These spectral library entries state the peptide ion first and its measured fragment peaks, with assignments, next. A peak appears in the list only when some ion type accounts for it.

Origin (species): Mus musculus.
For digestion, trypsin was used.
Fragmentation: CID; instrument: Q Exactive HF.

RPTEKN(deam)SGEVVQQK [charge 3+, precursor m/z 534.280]
• (275.170 m/z, 3) y2
• (364.188 m/z, 9) b6++
• (403.226 m/z, 5) y3
• (484.251 m/z, 15) b4
• (500.738 m/z, 10) b9++
• (541.266 m/z, 4) b10-H2O++
• (550.270 m/z, 7) b10++
• (601.369 m/z, 11) y5
• (612.350 m/z, 14) b5
• (727.372 m/z, 9) b6
• (730.408 m/z, 4) y6
• (787.432 m/z, 11) y7
• (874.459 m/z, 10) y8
• (989.486 m/z, 8) y9
• (1000.467 m/z, 14) b9
• (1198.610 m/z, 4) b11
• (1444.749 m/z, 5) y13
• (1600.826 m/z, 100) prec
Probability: 99%